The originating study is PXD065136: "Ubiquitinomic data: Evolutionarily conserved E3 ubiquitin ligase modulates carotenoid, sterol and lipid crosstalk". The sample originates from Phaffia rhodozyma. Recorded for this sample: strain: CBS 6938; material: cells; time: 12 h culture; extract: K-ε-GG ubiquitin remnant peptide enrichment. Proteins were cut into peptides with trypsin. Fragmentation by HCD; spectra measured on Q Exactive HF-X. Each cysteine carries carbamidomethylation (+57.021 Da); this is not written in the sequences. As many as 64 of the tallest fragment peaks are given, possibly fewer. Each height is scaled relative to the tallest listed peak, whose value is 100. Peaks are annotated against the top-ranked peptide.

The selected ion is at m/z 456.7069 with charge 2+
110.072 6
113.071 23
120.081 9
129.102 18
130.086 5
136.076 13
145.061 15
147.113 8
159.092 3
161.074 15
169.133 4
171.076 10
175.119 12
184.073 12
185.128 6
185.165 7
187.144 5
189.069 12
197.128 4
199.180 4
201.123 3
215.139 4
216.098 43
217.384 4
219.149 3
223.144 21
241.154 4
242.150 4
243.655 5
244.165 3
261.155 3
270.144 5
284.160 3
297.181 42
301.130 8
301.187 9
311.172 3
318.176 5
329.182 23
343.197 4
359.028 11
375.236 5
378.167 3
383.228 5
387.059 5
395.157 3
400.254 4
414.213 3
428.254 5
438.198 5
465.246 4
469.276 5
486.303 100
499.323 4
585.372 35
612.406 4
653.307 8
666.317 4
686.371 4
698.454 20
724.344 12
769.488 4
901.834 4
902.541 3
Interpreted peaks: 147.113: y1; 261.155: y2; 318.176: y3; 465.246: y4; 653.307: y6; 724.344: y7; 189.069: b2; 129.102: y1-H2O; 130.086: y1-NH3; 161.074: a2; 120.081: Imm-F
Call: GMAGMFGNK
ID confidence: strong
Close rivals: n/a
PTMs: none; Error: -0.1 ppm; Explained intensity: 15%; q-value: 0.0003; Protein match: Inositol polyphosphate 5-phosphatase and related proteins (A0A0F7SHT0); Residues: 1232-1240; Taxon: Phaffia rhodozyma; Measured neutral mass: 911.399 Da; Residues the ladder does not order: G1-M2, G4-M5